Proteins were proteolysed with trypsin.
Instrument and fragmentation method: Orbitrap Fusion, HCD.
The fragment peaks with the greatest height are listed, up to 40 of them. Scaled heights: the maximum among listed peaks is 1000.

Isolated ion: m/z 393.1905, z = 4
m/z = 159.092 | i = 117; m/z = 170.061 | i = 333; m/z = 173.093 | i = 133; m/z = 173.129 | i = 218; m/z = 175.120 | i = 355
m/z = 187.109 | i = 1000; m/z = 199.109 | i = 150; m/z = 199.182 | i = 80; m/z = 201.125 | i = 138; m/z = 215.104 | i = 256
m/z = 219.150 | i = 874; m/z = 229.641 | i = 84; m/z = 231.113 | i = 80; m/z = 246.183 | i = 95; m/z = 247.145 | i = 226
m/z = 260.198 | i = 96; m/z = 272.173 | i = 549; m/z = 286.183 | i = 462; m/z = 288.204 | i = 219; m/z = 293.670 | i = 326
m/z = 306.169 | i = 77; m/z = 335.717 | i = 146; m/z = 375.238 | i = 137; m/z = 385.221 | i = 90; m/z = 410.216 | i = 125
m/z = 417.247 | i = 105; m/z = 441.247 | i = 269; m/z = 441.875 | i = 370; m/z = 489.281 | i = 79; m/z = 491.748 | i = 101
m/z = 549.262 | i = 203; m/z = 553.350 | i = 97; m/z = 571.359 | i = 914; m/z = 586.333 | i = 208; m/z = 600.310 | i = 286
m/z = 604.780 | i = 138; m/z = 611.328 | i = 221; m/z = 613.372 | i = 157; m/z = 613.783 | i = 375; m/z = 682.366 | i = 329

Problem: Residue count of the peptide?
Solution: 12 residues long.

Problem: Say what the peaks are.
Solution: y1 175.120 | a2 219.150 | b2 247.145 | y2 288.204 | y4 2+ 306.169 | y6 2+ 410.216 | y3 417.247 | y10 3+ 441.875 | y7 2+ 491.748 | y8 2+ 549.262 | y9-H2O 2+ 604.780 | y4 611.328 | y9 2+ 613.783 | y5 682.366

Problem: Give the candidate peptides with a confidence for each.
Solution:
#1 FVPEDYHAH(+57.02)EIR, probability 0.90